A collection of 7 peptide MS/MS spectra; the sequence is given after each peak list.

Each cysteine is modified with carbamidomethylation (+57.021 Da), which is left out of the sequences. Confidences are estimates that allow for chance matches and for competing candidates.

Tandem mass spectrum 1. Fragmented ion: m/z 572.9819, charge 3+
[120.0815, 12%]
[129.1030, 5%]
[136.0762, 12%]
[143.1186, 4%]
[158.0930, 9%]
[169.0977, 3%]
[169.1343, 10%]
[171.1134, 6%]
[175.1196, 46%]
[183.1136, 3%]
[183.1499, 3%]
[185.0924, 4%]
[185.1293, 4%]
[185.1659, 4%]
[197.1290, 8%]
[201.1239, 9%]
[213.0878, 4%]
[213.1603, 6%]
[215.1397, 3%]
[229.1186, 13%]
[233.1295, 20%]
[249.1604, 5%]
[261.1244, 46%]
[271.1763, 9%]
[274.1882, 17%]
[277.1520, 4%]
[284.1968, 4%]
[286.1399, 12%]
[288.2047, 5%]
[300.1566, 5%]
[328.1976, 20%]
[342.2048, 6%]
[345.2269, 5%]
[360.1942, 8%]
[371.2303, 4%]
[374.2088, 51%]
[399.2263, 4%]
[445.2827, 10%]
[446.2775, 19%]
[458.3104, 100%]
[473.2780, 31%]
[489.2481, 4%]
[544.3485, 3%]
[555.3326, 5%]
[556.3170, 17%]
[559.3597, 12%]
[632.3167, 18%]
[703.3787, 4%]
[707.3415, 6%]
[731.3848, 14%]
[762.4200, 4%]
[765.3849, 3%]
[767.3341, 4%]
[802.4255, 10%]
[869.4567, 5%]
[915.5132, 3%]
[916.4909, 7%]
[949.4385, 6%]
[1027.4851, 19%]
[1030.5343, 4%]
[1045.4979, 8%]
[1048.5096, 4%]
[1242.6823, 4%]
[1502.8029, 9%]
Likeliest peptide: EGLTRPEFDILGTLR [90%]
Chemical formula: C76H125N21O24
Monoisotopic mass: 1715.9206 Da
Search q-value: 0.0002
From protein: HTH-type transcriptional regulator/BAS1801 (SRIMR7_06245, A0ABY3YW64)
Residues whose order the peaks leave open: E1-L3, T4-D9, G12-T13
Annotation: 175.1196 y1; 288.2047 y2; 446.2775 y4; 559.3597 y5; 300.1566 b3; 1045.4979 b9; 158.0930 y1-NH3; 271.1763 y2-NH3; 1027.4851 b9-H2O; 284.1968 internal-ILG; 342.2048 internal-DIL; 399.2263 internal-DILG; 120.0815 Imm-F

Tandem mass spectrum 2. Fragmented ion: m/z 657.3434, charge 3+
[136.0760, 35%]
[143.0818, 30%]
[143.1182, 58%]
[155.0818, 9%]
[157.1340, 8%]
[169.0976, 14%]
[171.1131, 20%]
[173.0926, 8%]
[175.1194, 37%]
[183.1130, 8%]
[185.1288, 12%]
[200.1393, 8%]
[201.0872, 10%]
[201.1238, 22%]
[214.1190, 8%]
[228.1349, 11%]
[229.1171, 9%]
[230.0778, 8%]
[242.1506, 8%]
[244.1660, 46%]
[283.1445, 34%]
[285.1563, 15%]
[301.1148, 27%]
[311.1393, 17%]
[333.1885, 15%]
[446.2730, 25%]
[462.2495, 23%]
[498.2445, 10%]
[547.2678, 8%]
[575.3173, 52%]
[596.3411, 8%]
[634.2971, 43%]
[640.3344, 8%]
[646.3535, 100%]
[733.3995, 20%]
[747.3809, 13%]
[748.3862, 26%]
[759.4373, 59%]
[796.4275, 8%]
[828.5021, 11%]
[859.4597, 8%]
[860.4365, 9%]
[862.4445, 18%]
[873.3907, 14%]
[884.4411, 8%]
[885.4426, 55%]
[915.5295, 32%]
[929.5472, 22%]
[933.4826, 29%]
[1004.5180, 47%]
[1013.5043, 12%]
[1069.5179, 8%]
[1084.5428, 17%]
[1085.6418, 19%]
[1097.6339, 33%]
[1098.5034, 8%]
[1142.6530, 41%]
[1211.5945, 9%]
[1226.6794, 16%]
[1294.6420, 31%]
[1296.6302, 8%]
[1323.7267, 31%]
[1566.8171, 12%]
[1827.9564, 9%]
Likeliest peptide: AAADESAKEPAGLLAELSAR [99%]
Chemical formula: C83H140N24O31
Monoisotopic mass: 1969.0116 Da
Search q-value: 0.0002
From protein: Response regulator PleD (pleD1, A0ABY3Z258)
Residues whose order the peaks leave open: D4-K8, P10-A11, S18-A19
Annotation: 175.1194 y1; 333.1885 y3; 446.2730 y4; 575.3173 y5; 646.3535 y6; 759.4373 y7; 929.5472 y9; 1097.6339 y11; 1226.6794 y12; 1827.9564 y18; 143.0818 b2; 214.1190 b3; 873.3907 b9; 1098.5034 b12; 1211.5945 b13; 311.1393 b4-H2O; 242.1506 internal-AGL

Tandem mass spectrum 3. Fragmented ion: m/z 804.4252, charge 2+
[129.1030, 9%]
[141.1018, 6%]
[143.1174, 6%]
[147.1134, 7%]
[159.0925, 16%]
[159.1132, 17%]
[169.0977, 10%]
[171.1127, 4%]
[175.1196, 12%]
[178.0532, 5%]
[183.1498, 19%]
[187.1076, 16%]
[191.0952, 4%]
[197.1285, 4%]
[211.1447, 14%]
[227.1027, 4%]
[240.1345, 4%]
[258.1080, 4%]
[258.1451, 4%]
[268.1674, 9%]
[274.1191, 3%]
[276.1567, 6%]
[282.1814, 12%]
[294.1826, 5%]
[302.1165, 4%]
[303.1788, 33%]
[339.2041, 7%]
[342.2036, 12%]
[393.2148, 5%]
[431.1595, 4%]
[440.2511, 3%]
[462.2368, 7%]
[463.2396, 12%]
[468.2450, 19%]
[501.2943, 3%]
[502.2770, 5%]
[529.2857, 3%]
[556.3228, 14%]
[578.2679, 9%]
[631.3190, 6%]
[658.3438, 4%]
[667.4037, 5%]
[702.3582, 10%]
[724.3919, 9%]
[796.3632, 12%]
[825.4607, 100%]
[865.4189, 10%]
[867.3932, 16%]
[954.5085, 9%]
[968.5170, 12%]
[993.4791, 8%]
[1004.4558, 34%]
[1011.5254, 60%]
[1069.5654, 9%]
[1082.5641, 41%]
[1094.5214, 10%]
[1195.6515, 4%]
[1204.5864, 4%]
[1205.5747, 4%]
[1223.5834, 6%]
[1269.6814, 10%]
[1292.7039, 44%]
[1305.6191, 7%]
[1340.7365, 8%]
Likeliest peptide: SVEPLAGEPATPVNAR [99%]
Chemical formula: C69H114N20O24
Monoisotopic mass: 1606.8315 Da
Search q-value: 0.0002
From protein: DUF3893 domain-containing protein (SRIMR7_08080, A0ABY3YVY8)
Residues whose order the peaks leave open: S1-V2, P9-T11, P12-A15
Annotation: 175.1196 y1; 556.3228 y5; 825.4607 y8; 954.5085 y9; 1011.5254 y10; 1082.5641 y11; 1195.6515 y12; 1292.7039 y13; 187.1076 b2; 169.0977 b2-H2O; 159.1132 a2; 183.1498 internal-PL-CO; 197.1285 internal-PV; 211.1447 internal-PL; 227.1027 internal-EP; 258.1080 internal-AGE; 282.1814 internal-PLA; 339.2041 internal-PLAG; 468.2450 internal-PLAGE

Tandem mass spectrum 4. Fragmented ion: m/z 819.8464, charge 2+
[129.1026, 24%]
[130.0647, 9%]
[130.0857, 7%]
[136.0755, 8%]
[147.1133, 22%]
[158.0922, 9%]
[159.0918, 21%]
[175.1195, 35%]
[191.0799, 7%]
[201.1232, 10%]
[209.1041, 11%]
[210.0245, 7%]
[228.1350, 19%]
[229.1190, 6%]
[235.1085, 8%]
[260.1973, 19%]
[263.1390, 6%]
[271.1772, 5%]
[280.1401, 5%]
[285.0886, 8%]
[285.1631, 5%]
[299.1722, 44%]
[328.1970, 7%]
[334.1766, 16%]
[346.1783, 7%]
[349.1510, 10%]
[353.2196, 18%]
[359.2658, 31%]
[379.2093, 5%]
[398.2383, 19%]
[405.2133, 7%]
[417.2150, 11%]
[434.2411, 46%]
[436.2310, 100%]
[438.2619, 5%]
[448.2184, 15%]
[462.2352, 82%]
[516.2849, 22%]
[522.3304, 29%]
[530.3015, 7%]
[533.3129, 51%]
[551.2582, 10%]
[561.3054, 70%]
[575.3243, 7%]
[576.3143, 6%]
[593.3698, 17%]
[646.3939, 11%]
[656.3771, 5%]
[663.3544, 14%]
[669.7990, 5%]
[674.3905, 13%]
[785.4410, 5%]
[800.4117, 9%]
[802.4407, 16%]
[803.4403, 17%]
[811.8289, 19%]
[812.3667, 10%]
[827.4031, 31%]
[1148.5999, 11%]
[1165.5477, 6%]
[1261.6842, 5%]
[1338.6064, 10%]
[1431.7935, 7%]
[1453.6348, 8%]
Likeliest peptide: WDGDSDYHSLGCVK [90%]
Chemical formula: C70H99N19O25S
Monoisotopic mass: 1637.6780 Da
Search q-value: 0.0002
From protein: L,D-TPase catalytic domain-containing protein (SRIMR7_24260, A0ABY3Z5M7)
Residues whose order the peaks leave open: W1-D4, S5-Y7, L10-V13
Annotation: 147.1133 y1; 576.3143 y5; 663.3544 y6; 800.4117 y7; 1165.5477 y10; 129.1026 y1-H2O; 130.0857 y1-NH3; 136.0755 Imm-Y; 159.0918 Imm-W

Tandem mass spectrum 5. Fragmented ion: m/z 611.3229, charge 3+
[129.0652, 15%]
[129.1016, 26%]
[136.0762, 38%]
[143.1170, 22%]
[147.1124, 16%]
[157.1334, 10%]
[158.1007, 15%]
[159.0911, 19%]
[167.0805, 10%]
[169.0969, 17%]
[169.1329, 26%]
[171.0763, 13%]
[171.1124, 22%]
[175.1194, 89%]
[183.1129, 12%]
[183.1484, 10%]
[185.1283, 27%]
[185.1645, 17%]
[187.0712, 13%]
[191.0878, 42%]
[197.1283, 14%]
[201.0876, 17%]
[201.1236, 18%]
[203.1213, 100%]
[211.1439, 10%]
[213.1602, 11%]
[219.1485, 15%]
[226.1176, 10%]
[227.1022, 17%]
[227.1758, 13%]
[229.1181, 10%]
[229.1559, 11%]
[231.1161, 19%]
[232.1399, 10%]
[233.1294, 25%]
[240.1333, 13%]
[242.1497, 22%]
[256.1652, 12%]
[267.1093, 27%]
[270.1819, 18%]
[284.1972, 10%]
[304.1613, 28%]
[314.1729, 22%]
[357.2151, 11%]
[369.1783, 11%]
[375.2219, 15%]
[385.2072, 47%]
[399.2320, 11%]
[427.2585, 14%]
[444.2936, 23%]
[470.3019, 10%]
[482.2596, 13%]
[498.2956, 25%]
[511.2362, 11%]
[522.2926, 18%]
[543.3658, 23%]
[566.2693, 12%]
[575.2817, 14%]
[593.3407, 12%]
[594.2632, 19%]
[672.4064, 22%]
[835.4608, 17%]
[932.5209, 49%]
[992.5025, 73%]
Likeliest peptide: IQVGGTAGTDPYEVLVGR [90%]
Chemical formula: C80H130N22O27
Monoisotopic mass: 1830.9476 Da
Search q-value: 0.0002
From protein: 3-dehydroquinate synthase (aroB1, A0ABY3ZCV8)
Residues whose order the peaks leave open: I1-Q2, V3-D10, L15-V16
Annotation: 175.1194 y1; 232.1399 y2; 444.2936 y4; 543.3658 y5; 672.4064 y6; 835.4608 y7; 932.5209 y8; 242.1497 b2; 270.1819 internal-LVG; 136.0762 Imm-Y

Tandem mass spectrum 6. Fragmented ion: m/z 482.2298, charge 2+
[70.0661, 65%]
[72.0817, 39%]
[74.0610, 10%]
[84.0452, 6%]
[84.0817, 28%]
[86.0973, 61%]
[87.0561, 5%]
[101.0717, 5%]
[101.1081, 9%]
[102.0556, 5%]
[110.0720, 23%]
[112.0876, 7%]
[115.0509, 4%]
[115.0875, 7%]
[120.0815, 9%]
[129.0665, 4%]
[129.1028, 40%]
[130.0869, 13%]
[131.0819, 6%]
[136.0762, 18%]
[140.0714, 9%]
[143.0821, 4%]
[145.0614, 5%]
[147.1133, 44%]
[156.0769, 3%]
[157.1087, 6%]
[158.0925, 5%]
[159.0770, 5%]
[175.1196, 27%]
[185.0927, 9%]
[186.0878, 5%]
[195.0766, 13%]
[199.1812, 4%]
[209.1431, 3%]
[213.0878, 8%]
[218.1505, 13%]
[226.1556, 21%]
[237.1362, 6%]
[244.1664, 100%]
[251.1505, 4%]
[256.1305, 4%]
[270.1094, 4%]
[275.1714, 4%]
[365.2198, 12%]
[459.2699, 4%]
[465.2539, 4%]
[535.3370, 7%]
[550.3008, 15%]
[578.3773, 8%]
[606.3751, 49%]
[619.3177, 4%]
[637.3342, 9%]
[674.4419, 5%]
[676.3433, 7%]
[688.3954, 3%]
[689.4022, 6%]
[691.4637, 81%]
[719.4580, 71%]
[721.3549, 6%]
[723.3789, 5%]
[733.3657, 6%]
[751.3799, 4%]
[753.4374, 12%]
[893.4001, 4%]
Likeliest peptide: (-17.03)-QTGGSGQFAK [99%]
Chemical formula: C41H62N12O15
Monoisotopic mass: 962.4458 Da
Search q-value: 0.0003
From protein: Elongation factor G (fusA1, A0ABY3Z3I9)
Residues whose order the peaks leave open: Q1-T2, G6-Q7
Annotation: 147.1133 y1; 218.1505 y2; 365.2198 y3; 550.3008 y5; 637.3342 y6; 751.3799 y8; 213.0878 b2; 270.1094 b3; 129.1028 y1-H2O; 130.0869 y1-NH3; 619.3177 y6-H2O; 676.3433 y7-H2O; 733.3657 y8-H2O; 195.0766 b2-H2O; 84.0452 a1; 185.0927 a2; 74.0610 Imm-T; 84.0817 Imm-K-NH3; 101.0717 Imm-Q; 101.1081 Imm-K; 120.0815 Imm-F

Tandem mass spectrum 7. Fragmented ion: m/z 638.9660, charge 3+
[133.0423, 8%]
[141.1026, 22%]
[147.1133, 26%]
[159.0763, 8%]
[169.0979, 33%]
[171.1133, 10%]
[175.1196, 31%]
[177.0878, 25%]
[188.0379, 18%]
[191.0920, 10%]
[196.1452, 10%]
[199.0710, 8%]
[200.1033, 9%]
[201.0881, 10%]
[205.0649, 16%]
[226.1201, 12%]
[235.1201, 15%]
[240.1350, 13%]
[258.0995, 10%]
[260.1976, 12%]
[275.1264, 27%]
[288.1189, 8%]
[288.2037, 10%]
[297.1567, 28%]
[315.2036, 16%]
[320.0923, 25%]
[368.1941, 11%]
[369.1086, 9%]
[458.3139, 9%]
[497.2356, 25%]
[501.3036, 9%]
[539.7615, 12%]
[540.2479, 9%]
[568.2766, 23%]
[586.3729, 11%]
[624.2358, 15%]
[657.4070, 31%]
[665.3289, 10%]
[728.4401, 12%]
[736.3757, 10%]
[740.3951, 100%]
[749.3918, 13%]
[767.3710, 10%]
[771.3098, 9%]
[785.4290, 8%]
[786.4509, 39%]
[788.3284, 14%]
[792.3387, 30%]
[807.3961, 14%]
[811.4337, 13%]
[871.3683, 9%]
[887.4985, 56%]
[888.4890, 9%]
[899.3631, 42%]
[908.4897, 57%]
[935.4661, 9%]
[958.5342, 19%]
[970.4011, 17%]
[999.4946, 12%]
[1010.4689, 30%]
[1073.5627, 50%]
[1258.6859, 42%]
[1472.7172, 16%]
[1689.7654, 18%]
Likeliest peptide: KPM(+15.99)ASCTITCTDGMVVK [90%]
Chemical formula: C77H135N21O27S4
Monoisotopic mass: 1913.8719 Da
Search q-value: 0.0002
From protein: NADH-quinone oxidoreductase (nqo5, A0ABY3Z3B9)
Residues whose order the peaks leave open: K1-T7, T9-C10, T11-V16
Annotation: 147.1133 y1; 749.3918 y7; 1010.4689 y9; 792.3387 b7; 133.0423 Imm-C(cam)

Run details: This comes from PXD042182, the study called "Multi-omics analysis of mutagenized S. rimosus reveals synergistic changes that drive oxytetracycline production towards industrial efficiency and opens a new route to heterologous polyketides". organism=Streptomyces rimosus subsp. rimosus. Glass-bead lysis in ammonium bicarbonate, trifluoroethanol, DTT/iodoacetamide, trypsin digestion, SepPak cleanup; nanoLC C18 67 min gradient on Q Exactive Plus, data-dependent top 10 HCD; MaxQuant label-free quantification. Enzyme: trypsin. Multiply charged fragments may be listed at their singly charged m/z, since the data were charge-deconvoluted.